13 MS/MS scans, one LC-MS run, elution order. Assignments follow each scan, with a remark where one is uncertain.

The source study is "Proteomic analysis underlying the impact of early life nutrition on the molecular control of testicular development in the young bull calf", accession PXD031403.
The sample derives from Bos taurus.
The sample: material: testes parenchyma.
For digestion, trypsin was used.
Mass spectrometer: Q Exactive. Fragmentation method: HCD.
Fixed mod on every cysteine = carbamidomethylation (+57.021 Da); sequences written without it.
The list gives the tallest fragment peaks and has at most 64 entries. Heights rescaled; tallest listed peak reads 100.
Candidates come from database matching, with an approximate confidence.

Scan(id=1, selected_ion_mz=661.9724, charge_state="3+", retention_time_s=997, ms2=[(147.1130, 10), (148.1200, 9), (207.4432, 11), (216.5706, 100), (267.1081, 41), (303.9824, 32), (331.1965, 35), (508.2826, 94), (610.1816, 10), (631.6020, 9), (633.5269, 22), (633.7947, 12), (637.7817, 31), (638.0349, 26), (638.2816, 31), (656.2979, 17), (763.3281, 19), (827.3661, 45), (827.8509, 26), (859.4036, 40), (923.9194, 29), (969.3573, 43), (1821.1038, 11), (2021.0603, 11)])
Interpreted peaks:
y1 +K: 147.1130
y3 +PS: 331.1965
y9(2+): 508.2826
y15(2+): 859.4036
y16(2+) +E: 923.9194
b2 +HE: 267.1081
b8: 969.3573
b13(2+): 763.3281
b14(2+) +Q: 827.3661
p-17(3+): 656.2979
Interpretation: HEEQSNEDTRVAEQPSK - strong
Protein's organism: Bos taurus

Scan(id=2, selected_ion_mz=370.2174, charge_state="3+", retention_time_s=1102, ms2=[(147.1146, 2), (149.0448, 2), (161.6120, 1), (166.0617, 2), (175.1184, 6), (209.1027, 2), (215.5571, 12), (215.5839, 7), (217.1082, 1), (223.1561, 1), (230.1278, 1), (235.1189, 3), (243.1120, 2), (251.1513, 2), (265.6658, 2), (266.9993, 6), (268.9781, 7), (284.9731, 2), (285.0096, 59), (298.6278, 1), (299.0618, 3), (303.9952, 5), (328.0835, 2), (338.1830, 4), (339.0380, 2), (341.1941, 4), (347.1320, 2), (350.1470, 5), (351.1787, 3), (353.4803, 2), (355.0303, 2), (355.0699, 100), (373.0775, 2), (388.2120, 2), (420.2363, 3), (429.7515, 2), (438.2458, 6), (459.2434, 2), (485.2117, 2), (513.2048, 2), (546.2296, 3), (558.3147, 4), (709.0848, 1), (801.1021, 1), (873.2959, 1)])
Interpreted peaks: none made
Interpretation: no peptide assigned

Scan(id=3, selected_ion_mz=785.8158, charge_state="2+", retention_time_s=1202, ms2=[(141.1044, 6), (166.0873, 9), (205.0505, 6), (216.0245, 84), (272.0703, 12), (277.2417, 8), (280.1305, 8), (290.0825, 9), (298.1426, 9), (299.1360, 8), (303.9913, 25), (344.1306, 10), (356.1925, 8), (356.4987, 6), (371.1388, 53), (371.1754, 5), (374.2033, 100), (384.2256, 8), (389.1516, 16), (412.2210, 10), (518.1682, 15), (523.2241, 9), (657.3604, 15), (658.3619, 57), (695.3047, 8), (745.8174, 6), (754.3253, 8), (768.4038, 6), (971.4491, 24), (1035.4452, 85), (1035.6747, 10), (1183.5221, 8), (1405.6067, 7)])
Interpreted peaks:
y5: 523.2241
y7 +TA: 695.3047
y11: 1035.4452
b2 +EC: 290.0825
b3 +V: 389.1516
y11-64: 971.4491
b2-18: 272.0703
b3-18: 371.1388
b4-18: 518.1682
Interpretation: ECVM(+15.99)PGGETAGDM(+15.99)GK - strong
Protein's organism: Bos taurus

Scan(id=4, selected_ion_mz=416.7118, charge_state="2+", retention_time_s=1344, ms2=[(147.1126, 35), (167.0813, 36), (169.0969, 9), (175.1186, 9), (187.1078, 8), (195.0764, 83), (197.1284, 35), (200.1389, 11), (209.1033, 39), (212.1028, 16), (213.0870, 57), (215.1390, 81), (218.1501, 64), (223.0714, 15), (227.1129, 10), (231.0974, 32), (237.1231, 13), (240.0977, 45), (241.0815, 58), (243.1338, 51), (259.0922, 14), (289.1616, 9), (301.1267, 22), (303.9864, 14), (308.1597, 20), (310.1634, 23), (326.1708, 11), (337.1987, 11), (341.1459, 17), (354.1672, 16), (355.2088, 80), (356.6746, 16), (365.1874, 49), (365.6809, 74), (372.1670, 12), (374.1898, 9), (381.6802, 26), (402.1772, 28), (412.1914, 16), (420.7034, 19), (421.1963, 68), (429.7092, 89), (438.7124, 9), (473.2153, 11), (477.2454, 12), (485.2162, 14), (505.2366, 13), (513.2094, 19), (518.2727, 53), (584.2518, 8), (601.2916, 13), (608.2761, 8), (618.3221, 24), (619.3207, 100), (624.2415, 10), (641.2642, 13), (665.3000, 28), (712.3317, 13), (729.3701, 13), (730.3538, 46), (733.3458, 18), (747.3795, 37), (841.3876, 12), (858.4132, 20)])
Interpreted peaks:
y1 +R: 175.1186
y4 +NTD: 505.2366
y5 +L: 618.3221
y6 +D: 733.3458
y5-17: 601.2916
a2: 187.1078
Interpretation: VDLNTDR - moderate
Another precursor seems to contribute: EELEQTYHAK (3+), giving y1 147.1126, y2 218.1501, b2 259.0922, y3 355.2088, y4 518.2727, y5 619.3207, y6 747.3795

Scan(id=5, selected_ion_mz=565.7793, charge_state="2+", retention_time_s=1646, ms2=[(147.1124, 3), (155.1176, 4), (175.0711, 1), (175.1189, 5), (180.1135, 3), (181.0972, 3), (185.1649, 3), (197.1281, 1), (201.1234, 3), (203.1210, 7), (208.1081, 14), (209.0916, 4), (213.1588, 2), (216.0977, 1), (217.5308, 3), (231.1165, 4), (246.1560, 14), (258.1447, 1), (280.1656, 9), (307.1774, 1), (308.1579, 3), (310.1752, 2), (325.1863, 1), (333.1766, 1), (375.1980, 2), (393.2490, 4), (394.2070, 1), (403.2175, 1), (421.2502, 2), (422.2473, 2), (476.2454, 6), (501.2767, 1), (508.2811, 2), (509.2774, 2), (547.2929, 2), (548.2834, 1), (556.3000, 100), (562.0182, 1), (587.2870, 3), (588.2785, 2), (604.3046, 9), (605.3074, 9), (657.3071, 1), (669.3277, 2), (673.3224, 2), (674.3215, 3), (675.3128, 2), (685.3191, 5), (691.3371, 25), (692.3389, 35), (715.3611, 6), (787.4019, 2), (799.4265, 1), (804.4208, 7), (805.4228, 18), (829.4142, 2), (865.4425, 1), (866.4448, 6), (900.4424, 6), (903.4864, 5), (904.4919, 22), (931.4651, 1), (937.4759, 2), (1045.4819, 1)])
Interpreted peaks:
y1 +K: 147.1124
y6: 715.3611
y7 +N: 829.4142
y8 +A: 900.4424
b2 +VM: 231.1165
a2: 203.1210
Interpretation: VMANPEQVDK - strong
Protein's organism: Bos taurus
Another precursor seems to contribute: QPVLSQTEAR (2+), giving y1 175.1189, y2 246.1560, b3 325.1863, y3 375.1980, y4 476.2454, y5 604.3046, y6 691.3371, y7 804.4208, y8 903.4864

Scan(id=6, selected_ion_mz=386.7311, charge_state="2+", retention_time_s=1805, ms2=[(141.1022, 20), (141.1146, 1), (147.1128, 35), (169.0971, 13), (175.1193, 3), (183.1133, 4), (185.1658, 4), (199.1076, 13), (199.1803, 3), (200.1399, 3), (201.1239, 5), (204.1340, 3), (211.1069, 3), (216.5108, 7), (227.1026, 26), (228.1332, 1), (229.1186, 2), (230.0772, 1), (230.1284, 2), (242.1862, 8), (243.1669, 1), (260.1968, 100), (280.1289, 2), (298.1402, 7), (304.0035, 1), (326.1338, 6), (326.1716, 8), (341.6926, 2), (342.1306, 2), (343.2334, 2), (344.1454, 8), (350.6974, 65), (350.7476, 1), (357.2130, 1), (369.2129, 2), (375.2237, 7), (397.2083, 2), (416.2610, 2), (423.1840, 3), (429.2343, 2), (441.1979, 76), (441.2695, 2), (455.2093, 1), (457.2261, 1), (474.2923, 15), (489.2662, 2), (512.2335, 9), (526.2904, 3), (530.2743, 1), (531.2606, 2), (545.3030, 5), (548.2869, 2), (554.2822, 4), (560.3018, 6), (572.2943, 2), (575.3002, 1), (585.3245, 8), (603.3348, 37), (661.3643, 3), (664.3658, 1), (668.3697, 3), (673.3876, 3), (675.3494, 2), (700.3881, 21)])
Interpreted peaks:
y1 +K: 147.1128
y2 +L: 260.1968
y4 +DN: 489.2662
y5 +A: 560.3018
y6 +L: 673.3876
y2-18: 242.1862
y2-17: 243.1669
y3-17: 357.2130
a2: 185.1658
Interpretation: VLADNLK - moderate
Another precursor seems to contribute: APEVDIK (2+), giving b2 169.0971, b3 298.1402, y3 375.2237, b4 397.2083, y4 474.2923, b5 512.2335, y5 603.3348, y6 700.3881

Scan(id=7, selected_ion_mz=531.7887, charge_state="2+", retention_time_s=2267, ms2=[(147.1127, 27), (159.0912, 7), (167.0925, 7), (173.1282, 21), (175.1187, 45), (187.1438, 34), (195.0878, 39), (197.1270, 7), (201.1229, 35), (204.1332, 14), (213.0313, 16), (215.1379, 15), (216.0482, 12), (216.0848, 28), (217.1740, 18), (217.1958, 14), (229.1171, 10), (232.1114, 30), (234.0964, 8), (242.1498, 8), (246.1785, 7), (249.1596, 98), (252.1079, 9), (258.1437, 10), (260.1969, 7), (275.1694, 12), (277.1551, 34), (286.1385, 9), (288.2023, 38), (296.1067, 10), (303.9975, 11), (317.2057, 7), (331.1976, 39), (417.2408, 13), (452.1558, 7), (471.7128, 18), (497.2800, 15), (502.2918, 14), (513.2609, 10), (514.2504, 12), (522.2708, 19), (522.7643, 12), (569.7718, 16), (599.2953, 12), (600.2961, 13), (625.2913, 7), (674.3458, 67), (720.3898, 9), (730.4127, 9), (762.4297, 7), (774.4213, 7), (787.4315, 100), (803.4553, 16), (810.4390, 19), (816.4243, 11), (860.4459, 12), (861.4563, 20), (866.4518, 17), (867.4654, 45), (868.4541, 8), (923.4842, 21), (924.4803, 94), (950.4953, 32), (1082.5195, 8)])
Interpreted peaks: none made
Interpretation: no peptide assigned

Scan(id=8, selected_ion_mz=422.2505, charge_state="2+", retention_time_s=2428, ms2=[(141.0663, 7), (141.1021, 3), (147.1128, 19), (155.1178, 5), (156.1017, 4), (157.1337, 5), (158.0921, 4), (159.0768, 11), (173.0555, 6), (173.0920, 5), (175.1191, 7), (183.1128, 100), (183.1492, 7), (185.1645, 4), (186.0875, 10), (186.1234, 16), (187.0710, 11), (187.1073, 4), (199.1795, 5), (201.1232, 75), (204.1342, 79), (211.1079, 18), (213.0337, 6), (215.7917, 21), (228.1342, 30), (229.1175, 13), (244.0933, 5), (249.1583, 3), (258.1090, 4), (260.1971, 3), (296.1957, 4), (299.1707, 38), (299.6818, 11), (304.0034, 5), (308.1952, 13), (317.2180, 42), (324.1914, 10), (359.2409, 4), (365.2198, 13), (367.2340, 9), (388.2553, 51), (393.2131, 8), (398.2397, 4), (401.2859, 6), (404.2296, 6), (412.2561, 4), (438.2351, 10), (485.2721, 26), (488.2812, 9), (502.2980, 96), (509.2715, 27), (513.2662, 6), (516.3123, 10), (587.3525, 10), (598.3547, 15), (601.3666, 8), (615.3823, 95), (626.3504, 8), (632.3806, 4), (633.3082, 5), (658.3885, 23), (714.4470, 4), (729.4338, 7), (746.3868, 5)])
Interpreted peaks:
y1 +K: 147.1128
y2 +G: 204.1342
y3 +L: 317.2180
y4 +A: 388.2553
y5 +N: 502.2980
y6 +L: 615.3823
y6(2+): 308.1952
y7 +V: 714.4470
b2 +EV: 229.1175
y2-18: 186.1234
y2-17: 187.1073
y5-17: 485.2721
y6-17: 598.3547
y6-17(2+): 299.6818
b2-18: 211.1079
b3-18: 324.1914
b4-18: 438.2351
b5-18: 509.2715
a2: 201.1232
internal NA-28: 158.0921
internal NA: 186.0875
internal LN: 228.1342
internal LNA: 299.1707
internal VLNA: 398.2397
internal LNAL: 412.2561
Interpretation: EVLNALGK - very strong
Protein's organism: Bos taurus

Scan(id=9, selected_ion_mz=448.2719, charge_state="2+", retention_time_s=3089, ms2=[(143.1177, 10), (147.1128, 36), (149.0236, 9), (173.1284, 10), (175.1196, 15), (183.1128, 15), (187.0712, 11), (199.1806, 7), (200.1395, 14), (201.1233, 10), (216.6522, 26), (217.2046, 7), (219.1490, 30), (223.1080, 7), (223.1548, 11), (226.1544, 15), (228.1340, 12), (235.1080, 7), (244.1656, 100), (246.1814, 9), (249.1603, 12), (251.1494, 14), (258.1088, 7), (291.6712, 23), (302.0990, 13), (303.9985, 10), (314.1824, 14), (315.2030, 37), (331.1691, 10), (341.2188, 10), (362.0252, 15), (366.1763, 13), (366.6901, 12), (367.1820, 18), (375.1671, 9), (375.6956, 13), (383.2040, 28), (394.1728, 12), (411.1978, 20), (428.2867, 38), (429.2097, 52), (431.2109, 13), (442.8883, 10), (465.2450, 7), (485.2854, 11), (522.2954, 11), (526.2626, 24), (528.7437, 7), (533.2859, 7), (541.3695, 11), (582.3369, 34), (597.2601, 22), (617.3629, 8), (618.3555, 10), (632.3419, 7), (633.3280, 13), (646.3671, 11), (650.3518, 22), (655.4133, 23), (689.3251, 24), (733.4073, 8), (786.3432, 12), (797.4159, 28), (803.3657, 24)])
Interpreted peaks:
y1 +R: 175.1196
y4 +PNV: 485.2854
y5 +P: 582.3369
y5(2+): 291.6712
b2 +LS: 201.1233
b2-18: 183.1128
a2: 173.1284
Interpretation: LSLPPNVR - weak

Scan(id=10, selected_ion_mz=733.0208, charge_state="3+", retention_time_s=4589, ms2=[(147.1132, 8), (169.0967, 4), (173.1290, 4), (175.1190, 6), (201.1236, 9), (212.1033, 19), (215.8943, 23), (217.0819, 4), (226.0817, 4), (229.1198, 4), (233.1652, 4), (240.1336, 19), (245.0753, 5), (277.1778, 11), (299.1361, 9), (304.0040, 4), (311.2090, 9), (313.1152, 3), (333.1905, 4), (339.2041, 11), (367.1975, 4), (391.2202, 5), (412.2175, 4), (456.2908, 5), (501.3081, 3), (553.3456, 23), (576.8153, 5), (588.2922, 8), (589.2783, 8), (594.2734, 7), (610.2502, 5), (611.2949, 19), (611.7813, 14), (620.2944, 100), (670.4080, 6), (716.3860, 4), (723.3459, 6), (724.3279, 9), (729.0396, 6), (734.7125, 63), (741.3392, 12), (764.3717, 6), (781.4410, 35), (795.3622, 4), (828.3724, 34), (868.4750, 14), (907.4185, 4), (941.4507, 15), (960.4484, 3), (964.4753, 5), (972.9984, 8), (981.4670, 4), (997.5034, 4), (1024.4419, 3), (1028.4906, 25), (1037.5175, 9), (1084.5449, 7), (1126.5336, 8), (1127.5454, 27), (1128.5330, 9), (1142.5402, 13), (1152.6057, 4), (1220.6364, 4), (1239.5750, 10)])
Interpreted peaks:
y1 +R: 175.1190
y4 +PLA: 456.2908
y5 +P: 553.3456
y5(2+): 277.1778
y7 +PM: 781.4410
y7(2+): 391.2202
y8 +S: 868.4750
y9 +E: 997.5034
y10 +S: 1084.5449
b7: 741.3392
y12-17(2+): 620.2944
b2-18: 226.0817
b3-18: 313.1152
b6-18: 610.2502
b7-17: 724.3279
b8-17: 795.3622
b10-18: 1024.4419
internal NSP: 299.1361
Interpretation: ENSPEALAETASESPMPPLAR - strong
Protein's organism: Bos taurus

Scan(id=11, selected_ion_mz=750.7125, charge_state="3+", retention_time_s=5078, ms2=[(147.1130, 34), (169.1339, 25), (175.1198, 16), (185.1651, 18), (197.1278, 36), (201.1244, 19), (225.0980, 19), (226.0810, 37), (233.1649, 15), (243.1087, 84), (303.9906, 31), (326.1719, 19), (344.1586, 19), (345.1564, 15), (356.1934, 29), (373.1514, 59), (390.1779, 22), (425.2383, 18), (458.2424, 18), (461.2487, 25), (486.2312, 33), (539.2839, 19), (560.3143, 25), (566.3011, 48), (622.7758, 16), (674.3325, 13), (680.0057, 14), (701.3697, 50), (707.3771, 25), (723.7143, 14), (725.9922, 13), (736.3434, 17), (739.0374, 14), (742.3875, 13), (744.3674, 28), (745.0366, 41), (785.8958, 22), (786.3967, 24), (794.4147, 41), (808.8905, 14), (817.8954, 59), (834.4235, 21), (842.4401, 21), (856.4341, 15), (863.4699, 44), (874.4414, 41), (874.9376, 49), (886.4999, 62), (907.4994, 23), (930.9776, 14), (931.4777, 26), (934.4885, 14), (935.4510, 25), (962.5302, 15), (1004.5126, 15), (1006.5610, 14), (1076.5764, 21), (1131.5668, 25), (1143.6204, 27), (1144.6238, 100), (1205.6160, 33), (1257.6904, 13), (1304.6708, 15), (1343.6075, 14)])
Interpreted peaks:
y1 +K: 147.1130
y8: 886.4999
y13(2+): 744.3674
y14(2+) +F: 817.8954
y15(2+) +L: 874.4414
y16(2+) +L: 930.9776
y17(2+) +F: 1004.5126
b2 +QN: 243.1087
b3 +F: 390.1779
y14-64(2+): 785.8958
y14-18(2+): 808.8905
y15-64(2+): 842.4401
b2-18: 225.0980
b2-17: 226.0810
b3-17: 373.1514
b4-17: 486.2312
p-17(3+): 745.0366
y14-64(2+) isotope: 786.3967
y15(2+) isotope: 874.9376
y16(2+) isotope: 931.4777
Interpretation: QNFLLFDM(+15.99)TTHPLTNNSIK - strong
Protein's organism: Bos taurus
Another precursor seems to contribute: VPVENVLGEVGGGFK (2+), giving b2 197.1278, b4 425.2383, b5 539.2839, y10 962.5302, y11 1076.5764, y12 1205.6160

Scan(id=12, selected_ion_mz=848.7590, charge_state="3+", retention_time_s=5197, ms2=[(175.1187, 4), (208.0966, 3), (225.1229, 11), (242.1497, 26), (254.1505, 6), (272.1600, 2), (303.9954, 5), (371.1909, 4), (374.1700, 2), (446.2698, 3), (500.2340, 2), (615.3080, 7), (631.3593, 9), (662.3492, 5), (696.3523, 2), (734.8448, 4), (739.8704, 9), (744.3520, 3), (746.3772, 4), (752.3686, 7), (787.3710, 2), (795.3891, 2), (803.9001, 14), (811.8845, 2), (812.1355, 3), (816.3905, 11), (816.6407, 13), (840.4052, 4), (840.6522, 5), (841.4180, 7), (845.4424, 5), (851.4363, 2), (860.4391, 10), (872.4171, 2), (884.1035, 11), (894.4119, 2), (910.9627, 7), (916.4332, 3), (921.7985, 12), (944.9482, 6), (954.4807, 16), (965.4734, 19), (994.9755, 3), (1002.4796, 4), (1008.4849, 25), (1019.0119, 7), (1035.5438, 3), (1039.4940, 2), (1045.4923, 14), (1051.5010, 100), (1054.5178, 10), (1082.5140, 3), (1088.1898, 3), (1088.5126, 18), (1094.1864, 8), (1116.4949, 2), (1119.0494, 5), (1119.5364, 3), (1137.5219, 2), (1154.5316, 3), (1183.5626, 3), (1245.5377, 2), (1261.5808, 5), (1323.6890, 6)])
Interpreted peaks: none made
Interpretation: none found

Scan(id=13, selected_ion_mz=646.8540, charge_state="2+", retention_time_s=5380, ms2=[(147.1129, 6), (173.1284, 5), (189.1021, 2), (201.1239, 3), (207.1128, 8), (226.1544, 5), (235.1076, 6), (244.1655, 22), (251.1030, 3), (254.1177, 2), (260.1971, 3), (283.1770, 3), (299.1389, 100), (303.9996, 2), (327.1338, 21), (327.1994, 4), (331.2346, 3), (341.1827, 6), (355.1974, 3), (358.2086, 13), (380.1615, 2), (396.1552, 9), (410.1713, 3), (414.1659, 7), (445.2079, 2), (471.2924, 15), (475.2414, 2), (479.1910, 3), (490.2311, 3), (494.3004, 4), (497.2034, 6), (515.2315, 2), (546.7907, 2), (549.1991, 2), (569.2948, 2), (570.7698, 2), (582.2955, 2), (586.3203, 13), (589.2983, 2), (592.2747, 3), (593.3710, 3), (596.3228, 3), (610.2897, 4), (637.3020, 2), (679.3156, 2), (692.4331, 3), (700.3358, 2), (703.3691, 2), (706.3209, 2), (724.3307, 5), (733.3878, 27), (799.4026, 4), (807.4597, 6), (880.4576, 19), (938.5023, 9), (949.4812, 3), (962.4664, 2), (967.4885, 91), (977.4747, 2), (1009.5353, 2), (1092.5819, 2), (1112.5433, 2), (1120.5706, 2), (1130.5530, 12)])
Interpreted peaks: none made
Interpretation: not identified
Some peaks fit a peptide that may have been co-isolated: YYSFFDLNPK (2+), giving y1 147.1129, y2 244.1655, b2 327.1338, y3 358.2086, b3 414.1659, y4 471.2924, y5 586.3203, y6 733.3878, y7 880.4576, y8 967.4885, y9 1130.5530